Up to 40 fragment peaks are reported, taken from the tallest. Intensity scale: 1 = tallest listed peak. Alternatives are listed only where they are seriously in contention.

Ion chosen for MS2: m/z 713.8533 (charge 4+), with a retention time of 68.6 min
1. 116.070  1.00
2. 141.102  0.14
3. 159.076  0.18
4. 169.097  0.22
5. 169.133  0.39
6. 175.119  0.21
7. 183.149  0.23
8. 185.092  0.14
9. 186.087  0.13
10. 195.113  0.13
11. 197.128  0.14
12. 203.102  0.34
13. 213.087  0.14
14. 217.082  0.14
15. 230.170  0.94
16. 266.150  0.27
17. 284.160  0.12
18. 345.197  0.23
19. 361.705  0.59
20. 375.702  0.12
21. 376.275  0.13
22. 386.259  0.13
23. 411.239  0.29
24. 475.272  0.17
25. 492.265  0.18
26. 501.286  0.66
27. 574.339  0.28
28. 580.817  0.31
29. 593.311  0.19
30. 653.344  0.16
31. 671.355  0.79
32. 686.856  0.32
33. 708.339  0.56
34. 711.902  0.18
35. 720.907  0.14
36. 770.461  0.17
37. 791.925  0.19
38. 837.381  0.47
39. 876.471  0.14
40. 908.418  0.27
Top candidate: [+229.1629]-VGDST[+79.9663]PVSEK[+229.1629]PVSAAVDANASESP
Estimated confidence: tentative
Runners-up: [+229.1629]-VGDS[+79.9663]TPVSEK[+229.1629]PVSAAVDANASESP, speculative
Labelled peaks for the first candidate:
| m/z | ion |
|---|---|
| 116.07 | y1 |
| 185.09 | y2-18 |
| 203.10 | y2 |
| 230.17 | intact tag |
| 266.15 | int PVS-18 |
| 284.16 | int PVS |
| 386.26 | b2 |
| 501.29 | b3 |
| 574.34 | int SEK[+229.1629] |
| 671.36 | b5-98 |
| 720.91 | b10-98^2+ |
| 770.46 | int PVSEK[+229.1629] |

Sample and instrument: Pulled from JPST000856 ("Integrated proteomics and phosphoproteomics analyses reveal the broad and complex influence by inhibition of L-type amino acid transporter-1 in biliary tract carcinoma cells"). The material is from Homo sapiens. Protease for the digest: trypsin. MS/MS acquired on Q Exactive.